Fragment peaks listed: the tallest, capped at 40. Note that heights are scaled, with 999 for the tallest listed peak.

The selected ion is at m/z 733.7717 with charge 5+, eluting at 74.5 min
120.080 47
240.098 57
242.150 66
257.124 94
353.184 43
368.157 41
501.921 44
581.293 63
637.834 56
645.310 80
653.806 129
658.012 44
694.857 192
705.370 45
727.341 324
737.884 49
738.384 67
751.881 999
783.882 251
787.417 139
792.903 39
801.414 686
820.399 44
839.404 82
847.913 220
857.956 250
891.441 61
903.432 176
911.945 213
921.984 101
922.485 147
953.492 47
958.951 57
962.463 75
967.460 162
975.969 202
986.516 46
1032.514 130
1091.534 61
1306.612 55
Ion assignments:
F immonium 120.080
internal LQ 242.150
internal QQ 257.124
y5^2 353.184
b10^2 581.293
b11^2 637.834
y11^2 653.806
b12^2 694.857
y5 705.370
y12^2 727.341
b13^2 751.881
y13^2 783.882
b14-17^2 792.903
b14^2 801.414
y6 820.399
y14-17^2 839.404
y14^2 847.913
b15^2 857.956
y7 891.441
y15-17^2 903.432
y15^2 911.945
b16^2 921.984
b16^2 13C 922.485
b8 953.492
y8 962.463
y16-17^2 967.460
y16^2 975.969
y17^2 1032.514
y11 1306.612
Peptide: [-17.0265]-QRLELC[+57.0215]AVHALNNVLQQQLFSQEAADEIC[+57.0215]KR
Confidence in the match: 99%
Alternatives: nothing close
Formula: C156H254N48O50S2; Calculated mass: 3663.8250 Da; Precursor mass error: -0.8 ppm; Intensity explained: 88%; Cleavages seen: 16 of 30; Protein: Josephin-2 (JOSD2, Q8TAC2); Taxon: Homo sapiens; Residues whose order the peaks leave open: Q1-V8, H9-A10, S21-E23, E27-R31

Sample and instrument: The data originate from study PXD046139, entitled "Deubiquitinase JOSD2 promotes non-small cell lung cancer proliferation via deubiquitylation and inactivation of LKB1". The sample comes from Homo sapiens. The sample: material: cell lysate affinity pull-down. Proteins were digested with trypsin. Peptides were fragmented with HCD and the spectra were recorded on Q Exactive Plus.